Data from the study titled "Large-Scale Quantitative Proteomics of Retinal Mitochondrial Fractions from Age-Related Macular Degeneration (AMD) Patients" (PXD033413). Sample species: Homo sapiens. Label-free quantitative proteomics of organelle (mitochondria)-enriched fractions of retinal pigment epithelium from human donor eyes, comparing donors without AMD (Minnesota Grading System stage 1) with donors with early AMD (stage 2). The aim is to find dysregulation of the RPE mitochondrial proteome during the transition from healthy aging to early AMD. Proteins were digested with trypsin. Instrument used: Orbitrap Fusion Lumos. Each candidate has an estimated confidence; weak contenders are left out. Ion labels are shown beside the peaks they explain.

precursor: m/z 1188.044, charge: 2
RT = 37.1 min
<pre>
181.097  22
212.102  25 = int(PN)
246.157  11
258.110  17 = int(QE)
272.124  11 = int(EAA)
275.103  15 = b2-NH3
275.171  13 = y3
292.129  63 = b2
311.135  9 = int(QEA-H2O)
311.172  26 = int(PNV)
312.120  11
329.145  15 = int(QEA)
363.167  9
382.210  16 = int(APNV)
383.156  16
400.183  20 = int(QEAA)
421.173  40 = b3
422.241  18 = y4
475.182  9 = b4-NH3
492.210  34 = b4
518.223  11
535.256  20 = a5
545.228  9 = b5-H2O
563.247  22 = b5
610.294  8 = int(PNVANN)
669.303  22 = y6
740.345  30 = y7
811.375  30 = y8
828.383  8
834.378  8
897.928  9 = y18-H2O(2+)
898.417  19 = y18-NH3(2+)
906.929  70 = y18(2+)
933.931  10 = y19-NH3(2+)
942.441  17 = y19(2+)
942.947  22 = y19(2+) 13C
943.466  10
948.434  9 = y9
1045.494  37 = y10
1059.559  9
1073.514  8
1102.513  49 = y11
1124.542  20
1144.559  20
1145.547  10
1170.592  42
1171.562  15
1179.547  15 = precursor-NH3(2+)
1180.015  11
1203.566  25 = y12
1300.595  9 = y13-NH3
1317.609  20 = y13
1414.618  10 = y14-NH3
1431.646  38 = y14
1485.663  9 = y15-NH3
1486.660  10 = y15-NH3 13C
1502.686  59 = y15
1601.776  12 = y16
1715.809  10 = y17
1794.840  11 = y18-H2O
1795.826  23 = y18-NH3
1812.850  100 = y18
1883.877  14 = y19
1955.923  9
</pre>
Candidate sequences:
1. YQEAAPNVANNTGPHAASC(cam)FGAK (99%)
Mods: carbamidomethylation on C19 | Matched intensity: 81% | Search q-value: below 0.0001 | Protein match: Catenin delta-1 (CTNND1, O60716) | Organism: Homo sapiens | Observed mass: 2374.073 Da | Order not fixed by the main ion series: Y1-Q2, S18-C19, G21-K23